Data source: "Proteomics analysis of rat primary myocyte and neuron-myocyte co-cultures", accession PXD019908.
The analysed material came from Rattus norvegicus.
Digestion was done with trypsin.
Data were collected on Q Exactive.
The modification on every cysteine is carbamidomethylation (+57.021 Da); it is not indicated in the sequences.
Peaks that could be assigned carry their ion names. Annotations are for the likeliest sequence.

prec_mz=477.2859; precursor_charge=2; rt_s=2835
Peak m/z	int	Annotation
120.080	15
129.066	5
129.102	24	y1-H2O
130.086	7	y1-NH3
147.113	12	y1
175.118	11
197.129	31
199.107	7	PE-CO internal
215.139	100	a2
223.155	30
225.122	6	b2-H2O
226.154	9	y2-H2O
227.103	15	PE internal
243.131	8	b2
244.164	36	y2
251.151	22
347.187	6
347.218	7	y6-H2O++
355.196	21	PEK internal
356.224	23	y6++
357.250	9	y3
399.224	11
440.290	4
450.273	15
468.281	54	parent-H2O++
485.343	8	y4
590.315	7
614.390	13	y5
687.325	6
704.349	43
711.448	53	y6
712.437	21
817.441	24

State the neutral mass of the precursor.
The calculation (m/z − 1.00728) × 2 returns 952.557 Da.

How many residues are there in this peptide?
Peptide length = 8 residues.

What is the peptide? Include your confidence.
  ELPEKLPK - 0.99

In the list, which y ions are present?
y1, y2, y3, y4, y5 and y6.